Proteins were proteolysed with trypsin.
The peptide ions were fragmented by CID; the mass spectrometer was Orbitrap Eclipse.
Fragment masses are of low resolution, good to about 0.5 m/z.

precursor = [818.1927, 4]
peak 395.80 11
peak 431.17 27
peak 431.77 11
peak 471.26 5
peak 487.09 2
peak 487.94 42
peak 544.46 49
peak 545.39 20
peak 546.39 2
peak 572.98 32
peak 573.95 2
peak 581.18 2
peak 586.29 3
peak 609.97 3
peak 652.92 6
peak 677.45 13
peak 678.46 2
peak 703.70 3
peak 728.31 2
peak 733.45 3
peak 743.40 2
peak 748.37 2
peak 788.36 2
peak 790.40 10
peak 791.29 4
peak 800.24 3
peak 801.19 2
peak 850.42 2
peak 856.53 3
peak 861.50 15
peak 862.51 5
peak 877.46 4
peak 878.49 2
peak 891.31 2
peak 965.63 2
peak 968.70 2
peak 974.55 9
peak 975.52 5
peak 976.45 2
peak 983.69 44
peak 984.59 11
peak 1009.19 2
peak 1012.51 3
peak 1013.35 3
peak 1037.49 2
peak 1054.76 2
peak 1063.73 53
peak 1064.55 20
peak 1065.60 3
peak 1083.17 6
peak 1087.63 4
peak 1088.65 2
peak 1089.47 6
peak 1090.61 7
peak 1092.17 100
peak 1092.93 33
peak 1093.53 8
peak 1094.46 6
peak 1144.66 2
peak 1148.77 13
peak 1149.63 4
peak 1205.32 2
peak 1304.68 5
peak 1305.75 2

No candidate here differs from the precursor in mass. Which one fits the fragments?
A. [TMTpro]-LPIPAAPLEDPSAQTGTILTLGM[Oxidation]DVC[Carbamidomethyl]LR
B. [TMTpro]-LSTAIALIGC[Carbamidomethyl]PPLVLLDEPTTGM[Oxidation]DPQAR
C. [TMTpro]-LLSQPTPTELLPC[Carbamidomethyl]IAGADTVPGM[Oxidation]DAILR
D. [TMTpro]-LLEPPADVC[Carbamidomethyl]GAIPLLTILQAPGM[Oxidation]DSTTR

Answer: B ([TMTpro]-LSTAIALIGC[Carbamidomethyl]PPLVLLDEPTTGM[Oxidation]DPQAR). Matched ions (b and y): 1 for A, 20 for B, 5 for C and 4 for D.

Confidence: 99%
Fragment assignments: 395.80: y7^2 or b5^2, 431.17: b6^2, 471.26: y4, 487.94: b7^2, 544.46: b8^2, 572.98: b9^2, 586.29: y5, 677.45: b4, 678.46: b4 isotope, 733.45: y6, 790.40: y7 or b5, 861.50: b6, 862.51: b6 isotope, 891.31: y8, 974.55: b7, 975.52: b7 isotope, 983.69: y18^2, 1063.73: y19^2, 1087.63: b8, 1088.65: b8 isotope, 1089.47: y10, 1092.17: y20^2, 1144.66: b9, 1148.77: y21^2, 1205.32: y22^2, 1304.68: b10, 1305.75: b10 isotope